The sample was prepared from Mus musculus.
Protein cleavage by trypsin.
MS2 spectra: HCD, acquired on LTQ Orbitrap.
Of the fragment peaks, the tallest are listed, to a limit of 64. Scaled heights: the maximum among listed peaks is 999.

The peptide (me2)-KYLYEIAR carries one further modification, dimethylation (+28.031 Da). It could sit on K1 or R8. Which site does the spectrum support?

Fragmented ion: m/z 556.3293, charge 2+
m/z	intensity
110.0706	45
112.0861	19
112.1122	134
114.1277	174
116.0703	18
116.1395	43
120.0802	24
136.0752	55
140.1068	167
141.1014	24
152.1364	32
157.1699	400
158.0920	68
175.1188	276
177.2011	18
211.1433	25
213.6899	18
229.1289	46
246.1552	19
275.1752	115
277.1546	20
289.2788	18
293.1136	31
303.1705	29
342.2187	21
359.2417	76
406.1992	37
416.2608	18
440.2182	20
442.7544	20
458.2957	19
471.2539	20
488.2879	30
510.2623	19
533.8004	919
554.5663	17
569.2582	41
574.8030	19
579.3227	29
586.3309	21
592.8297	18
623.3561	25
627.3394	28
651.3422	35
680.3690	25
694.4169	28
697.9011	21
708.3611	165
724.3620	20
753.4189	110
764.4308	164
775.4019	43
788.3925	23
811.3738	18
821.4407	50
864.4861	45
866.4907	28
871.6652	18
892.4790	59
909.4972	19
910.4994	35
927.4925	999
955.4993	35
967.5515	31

The peptide is (me2)-K(me2)YLYEIAR; the site is K1. Supporting ion data: y1 at 175.1188, y6 at 764.4308 and y7 at 927.4925. Fit: K1, not R8.

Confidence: high, 90%
Matched peaks: 112.09 (immonium R-NH3) | 136.08 (immonium Y) | 157.17 (a1) | 158.09 (y1-NH3) | 175.12 (y1) | 229.13 (y2-NH3) | 246.16 (y2) | 277.15 (internal YL) | 293.11 (internal YE) | 342.22 (y3-NH3) | 359.24 (y3) | 406.20 (internal LYE) | 440.22 (internal YLY) | 471.25 (y4-NH3) | 488.29 (y4) | 569.26 (internal YLYE) | 651.34 (y5) | 753.42 (b5) | 764.43 (y6) | 866.49 (b6) | 909.50 (y7-H2O) | 927.49 (y7)